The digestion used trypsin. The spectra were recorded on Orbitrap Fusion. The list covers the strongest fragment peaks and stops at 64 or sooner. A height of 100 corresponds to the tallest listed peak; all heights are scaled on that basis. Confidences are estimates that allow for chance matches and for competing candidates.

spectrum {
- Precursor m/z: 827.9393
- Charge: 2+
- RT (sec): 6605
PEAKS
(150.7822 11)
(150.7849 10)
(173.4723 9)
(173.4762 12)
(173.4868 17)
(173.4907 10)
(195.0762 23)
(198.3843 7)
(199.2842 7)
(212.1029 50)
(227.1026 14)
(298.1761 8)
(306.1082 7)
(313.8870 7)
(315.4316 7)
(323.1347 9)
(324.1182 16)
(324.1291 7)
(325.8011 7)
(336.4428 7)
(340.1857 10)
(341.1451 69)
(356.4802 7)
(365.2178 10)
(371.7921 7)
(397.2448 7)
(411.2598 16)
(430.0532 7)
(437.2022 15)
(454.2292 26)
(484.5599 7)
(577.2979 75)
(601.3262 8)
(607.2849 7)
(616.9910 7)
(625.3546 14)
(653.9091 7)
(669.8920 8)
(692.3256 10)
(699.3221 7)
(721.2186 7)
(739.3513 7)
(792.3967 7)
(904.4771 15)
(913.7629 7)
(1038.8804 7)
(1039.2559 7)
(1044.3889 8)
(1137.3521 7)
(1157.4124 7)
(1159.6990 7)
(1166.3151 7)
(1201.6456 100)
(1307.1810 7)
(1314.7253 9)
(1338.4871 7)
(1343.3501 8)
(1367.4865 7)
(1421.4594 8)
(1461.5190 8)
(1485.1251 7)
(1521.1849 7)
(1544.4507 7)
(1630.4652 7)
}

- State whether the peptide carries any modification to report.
  None.

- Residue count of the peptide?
  Residue count: 15.

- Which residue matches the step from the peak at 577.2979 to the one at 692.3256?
  The gap equals 115.0277 and corresponds to aspartate (D), which has a residue mass of 115.0269.

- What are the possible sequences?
  NPELPSLLVDPDFAK
Match probability: 99%

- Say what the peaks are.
  195.0762 -> b2-NH3, 212.1029 -> b2, 227.1026 -> internal PE, 298.1761 -> internal LPS, 323.1347 -> b3-H2O, 324.1182 -> b3-NH3, 340.1857 -> internal PEL, 341.1451 -> b3, 365.2178 -> y3, 411.2598 -> internal LPSL, 437.2022 -> b4-NH3, 454.2292 -> b4, 577.2979 -> y5, 601.3262 -> y11²⁺, 625.3546 -> internal PSLLVD, 692.3256 -> y6, 904.4771 -> y8, 1201.6456 -> y11, 1314.7253 -> y12

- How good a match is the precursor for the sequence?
  Error in ppm: +1.6 (calculated m/z 827.9380).